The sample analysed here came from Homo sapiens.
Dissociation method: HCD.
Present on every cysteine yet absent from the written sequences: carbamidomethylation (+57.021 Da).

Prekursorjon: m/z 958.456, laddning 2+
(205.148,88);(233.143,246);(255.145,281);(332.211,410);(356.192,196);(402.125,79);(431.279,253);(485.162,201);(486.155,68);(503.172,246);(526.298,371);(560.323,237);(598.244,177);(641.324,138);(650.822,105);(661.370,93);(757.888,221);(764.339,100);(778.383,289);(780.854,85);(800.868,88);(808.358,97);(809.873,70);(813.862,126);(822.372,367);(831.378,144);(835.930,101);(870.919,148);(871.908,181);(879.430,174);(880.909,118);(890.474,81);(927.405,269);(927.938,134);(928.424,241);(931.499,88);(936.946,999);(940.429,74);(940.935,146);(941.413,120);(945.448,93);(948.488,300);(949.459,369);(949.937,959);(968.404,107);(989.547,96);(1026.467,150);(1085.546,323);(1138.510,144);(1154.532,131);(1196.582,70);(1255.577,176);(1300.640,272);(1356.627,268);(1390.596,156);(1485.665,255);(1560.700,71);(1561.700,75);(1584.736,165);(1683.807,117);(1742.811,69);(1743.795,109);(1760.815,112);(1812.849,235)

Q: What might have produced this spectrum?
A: [Carbamyl]-DQDTLSQHGIHDGLTVH, probability 0.90

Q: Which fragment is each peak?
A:
  949.937 prec-NH3++
  526.298 y5
  822.372 b15-H2O++
  1085.546 y10
  948.488 y9
  778.383 y7
  255.145 y2
  1300.640 y12
  503.172 b4
  757.888 y14++
  485.162 b4-H2O
  356.192 y3
  871.908 b16-H2O++
  598.244 b5-H2O
  879.430 y16++
  1390.596 b12
  870.919 y16-NH3++
  1138.510 b10
  831.378 b15++
  641.324 y6
  880.909 b16++
  1760.815 b16
  1743.795 b16-NH3
  968.404 b8
  650.822 y12++
  780.854 b14++
  402.125 b3
  1561.700 b14 M+1
  1560.700 b14
  1196.582 y11-NH3
  1742.811 b16-H2O

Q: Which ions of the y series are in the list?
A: y2, y3, y5, y6, y7, y9, y10, y12, y14 and y16.

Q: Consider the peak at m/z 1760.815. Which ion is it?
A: The identity of the m/z 1760.815 peak is b16: the first 16 residues (DQDTLSQHGIHDGLTV), charge 1+.

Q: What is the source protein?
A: Ubiquilin-1 (UBQLN1, Q9UMX0), residues 87 to 103.